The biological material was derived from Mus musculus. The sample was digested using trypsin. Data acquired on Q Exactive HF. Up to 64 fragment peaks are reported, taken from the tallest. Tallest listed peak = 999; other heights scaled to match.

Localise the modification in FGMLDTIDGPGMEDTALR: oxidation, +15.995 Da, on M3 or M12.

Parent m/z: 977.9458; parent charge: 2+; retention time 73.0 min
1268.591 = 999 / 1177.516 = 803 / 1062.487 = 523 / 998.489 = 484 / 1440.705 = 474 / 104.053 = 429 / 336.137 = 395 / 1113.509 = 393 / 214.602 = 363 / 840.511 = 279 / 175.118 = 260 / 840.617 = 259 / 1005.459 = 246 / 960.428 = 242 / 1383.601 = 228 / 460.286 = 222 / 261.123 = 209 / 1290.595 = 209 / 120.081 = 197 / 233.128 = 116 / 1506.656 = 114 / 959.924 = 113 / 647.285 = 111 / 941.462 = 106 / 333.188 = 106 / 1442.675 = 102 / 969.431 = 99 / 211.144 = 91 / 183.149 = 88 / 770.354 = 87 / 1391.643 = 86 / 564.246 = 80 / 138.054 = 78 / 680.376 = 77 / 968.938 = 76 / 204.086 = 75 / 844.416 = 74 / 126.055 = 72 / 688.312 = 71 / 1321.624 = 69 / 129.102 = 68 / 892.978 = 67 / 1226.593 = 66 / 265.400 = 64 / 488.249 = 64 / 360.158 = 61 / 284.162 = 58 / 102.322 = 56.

b3 at 336.137, y10 at 1062.487 and y11 at 1177.516: consistent with M12, not with M3. Modification site M12, peptide FGMLDTIDGPGM[Oxidation]EDTALR.

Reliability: 99%
Explained peaks: 1177.516 y11 | 1062.487 y10 | 998.489 y10-CH4SO | 104.053 imm M | 336.137 b3 | 1113.509 y11-CH4SO | 175.118 y1 | 1005.459 y9 | 460.286 y4 | 1290.595 y12 | 120.081 imm F | 1506.656 y14 | 647.285 b6-H2O | 941.462 y9-CH4SO | 1442.675 y14-CH4SO | 969.431 prec-NH3(2+) | 1391.643 y13 | 564.246 b5 | 968.938 prec-H2O(2+) | 844.416 y8-CH4SO | 1226.593 y12-CH4SO | 360.158 int(MLD)